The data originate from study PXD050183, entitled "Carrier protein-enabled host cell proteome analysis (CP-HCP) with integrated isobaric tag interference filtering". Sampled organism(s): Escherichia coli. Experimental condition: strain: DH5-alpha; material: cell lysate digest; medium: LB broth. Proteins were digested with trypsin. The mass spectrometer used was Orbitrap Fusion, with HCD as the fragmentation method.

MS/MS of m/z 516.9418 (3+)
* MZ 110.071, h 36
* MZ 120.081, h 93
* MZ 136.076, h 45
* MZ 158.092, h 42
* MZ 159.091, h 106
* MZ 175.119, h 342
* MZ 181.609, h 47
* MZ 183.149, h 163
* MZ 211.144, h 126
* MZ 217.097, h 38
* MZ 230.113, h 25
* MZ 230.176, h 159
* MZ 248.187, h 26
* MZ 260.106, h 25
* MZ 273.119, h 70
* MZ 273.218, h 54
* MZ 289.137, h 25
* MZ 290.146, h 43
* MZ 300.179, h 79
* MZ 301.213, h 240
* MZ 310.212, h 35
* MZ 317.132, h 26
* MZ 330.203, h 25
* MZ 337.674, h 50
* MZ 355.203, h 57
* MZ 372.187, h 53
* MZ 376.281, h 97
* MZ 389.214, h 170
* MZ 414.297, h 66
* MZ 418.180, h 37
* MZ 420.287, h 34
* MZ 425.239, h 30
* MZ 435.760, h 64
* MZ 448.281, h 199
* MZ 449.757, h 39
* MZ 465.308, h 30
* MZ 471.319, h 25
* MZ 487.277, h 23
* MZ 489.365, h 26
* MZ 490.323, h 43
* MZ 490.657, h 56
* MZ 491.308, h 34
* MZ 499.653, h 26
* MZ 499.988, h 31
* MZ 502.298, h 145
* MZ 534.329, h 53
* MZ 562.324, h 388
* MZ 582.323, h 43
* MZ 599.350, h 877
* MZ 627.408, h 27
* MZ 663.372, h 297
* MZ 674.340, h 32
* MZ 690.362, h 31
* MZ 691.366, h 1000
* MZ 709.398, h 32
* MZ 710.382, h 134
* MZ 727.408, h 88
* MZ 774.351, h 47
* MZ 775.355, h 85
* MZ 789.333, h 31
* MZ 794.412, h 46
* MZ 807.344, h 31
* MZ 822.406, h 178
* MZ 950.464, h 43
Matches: {"[+229.1629]-AFNEMQPIVDR": "99%"}
Calculated mass: 1547.7969 Da | Precursor mass error: +4.3 ppm | Explained intensity: 64% | Bond coverage: 8 of 10 | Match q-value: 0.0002 | Protein: Small ribosomal subunit protein bS20 (rpsT, P0A7U9) | Protein positions: 50-60 | Taxon: Escherichia coli | Order taken from the database: A1-N3
Fragment assignments: 175.119 is y1 | 290.146 is y2 | 389.214 is y3 | 502.298 is y4 | 599.350 is y5 | 300.179 is y5^2 | 727.408 is y6 | 562.324 is b3 | 691.366 is b4 | 822.406 is b5 | 950.464 is b6 | 158.092 is y1-17 | 273.119 is y2-17 | 372.187 is y3-17 | 582.323 is y5-17 | 709.398 is y6-18 | 710.382 is y6-17 | 355.203 is y6-18^2 | 674.340 is b4-17 | 183.149 is internal-PI-28 | 211.144 is internal-PI | 260.106 is internal-MQ | 310.212 is internal-PIV | 425.239 is internal-PIVD | 120.081 is imm(F)